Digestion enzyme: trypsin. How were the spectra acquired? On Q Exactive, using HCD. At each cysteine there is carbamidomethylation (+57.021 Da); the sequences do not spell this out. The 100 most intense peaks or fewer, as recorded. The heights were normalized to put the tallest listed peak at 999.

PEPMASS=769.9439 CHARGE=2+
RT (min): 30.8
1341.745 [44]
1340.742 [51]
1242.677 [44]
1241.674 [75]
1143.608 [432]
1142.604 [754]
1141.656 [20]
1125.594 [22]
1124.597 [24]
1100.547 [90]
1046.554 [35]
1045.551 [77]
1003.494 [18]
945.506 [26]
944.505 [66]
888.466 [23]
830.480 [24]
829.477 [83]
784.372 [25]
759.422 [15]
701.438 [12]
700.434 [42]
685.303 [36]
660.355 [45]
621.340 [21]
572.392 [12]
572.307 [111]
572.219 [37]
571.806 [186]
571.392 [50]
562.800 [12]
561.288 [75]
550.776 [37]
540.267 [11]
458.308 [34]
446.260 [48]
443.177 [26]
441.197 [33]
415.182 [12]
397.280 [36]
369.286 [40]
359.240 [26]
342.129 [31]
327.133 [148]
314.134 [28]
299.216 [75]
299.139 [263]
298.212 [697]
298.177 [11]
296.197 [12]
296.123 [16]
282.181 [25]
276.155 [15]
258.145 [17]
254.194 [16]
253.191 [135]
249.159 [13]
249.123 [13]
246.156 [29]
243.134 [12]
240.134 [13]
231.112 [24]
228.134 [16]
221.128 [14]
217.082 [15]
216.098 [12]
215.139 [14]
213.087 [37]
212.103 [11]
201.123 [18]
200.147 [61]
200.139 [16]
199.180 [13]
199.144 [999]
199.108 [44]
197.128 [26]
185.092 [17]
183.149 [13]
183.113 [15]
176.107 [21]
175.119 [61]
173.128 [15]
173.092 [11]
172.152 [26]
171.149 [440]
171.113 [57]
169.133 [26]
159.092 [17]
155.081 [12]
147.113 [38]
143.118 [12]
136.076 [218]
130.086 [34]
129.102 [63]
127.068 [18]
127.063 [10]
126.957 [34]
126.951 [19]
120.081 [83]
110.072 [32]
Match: VVVVPTDEEIVIAR [99%]
Mods: none
Calculated mass: 1537.8716 Da
Intensity explained: 72%
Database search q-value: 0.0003
Precursor neutral mass: 1537.873 Da
Fragment assignments: 175.119 = y1, 246.156 = y2, 359.240 = y3, 458.308 = y4, 571.392 = y5, 700.434 = y6, 829.477 = y7, 944.505 = y8, 1045.551 = y9, 1142.604 = y10, 571.806 = y10 2+, 1241.674 = y11, 621.340 = y11 2+, 1340.742 = y12, 199.144 = b2, 298.212 = b3, 397.280 = b4, 1124.597 = y10-H2O, 562.800 = y10-H2O 2+, 171.149 = a2, 369.286 = a4, 169.133 = int VP-CO, 171.113 = int PT-CO, 197.128 = int VP, 199.108 = int PT, 215.139 = int EI-CO, 217.082 = int TD, 243.134 = int EI, 296.123 = int PTD-H2O, 296.197 = int VVP, 298.177 = int VPT, 314.134 = int PTD, 443.177 = int PTDE, 572.219 = int PTDEE, 685.303 = int PTDEEI, 172.152 = a2 isotope, 200.147 = b2 isotope, 299.216 = b3 isotope, 572.307 = y10 2+ isotope, 701.438 = y6 isotope, 830.480 = y7 isotope, 945.506 = y8 isotope, 1046.554 = y9 isotope, 1125.594 = y10-H2O isotope, 1143.608 = y10 isotope, 1242.677 = y11 isotope, 1341.745 = y12 isotope